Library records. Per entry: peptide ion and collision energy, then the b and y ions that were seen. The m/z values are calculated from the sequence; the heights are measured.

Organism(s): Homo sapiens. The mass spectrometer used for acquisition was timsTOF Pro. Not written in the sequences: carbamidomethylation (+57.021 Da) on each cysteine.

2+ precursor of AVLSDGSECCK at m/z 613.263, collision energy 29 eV
284.197 100 b3+
467.174 36 y3+
855.297 78 y7+
942.329 37 y8+
1055.413 35 y9+

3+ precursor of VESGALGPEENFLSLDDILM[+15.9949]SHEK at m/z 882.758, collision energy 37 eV
229.118 30 b2+
373.172 56 b4+
413.214 48 y3+
444.209 45 b5+
500.246 48 y4+
552.255 56 y9++
557.293 100 b6+
647.282 37 y5+
760.366 47 y6+
840.410 45 b9+
873.450 48 y7+
903.933 78 y15++
969.452 55 b10+
1016.980 57 y17++
1045.491 72 y18++
1102.033 55 y19++
1103.504 6 y9+
1166.062 41 y21++
1209.578 20 y22++
1216.588 7 y10+
1303.620 38 y11+

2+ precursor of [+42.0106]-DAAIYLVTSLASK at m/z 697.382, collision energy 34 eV
305.182 84 y3+
418.266 26 y4+
689.350 100 b6+
889.467 46 b8+
976.499 32 b9+
1089.583 8 b10+

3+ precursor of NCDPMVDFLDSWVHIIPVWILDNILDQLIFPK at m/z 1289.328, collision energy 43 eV
390.108 36 b3+
391.234 100 y3+
504.318 55 y4+
618.201 59 b5+
860.488 60 y7+
962.551 89 y16++
973.572 43 y8+
1070.005 77 b18++

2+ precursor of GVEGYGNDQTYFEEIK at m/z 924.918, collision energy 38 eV
260.197 46 y2+
343.161 40 b4+
389.239 51 y3+
506.225 38 b5+
518.282 22 y4+
563.246 38 b6+
665.350 100 y5+
677.289 25 b7+
828.414 15 y6+
920.374 44 b9+
929.461 28 y7+
1021.422 27 b10+
1057.520 20 y8+
1172.547 19 y9+
1184.485 50 b11+
1286.590 32 y10+
1331.554 25 b12+
1343.611 25 y11+
1563.696 38 y13+

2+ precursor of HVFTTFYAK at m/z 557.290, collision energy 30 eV
381.213 60 y3+
384.203 24 b3+
485.251 78 b4+
586.298 100 b5+
629.329 76 y5+
730.377 32 y6+
733.367 78 b6+
877.445 58 y7+
896.430 17 b7+
976.514 40 y8+

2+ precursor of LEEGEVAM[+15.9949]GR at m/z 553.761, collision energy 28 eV
243.134 66 b2+
372.177 54 b3+
379.176 58 y3+
429.198 27 b4+
450.213 44 y4+
549.281 92 y5+
558.241 20 b5+
678.324 69 y6+
735.345 100 y7+
864.388 33 y8+
875.382 37 b8+
993.431 29 y9+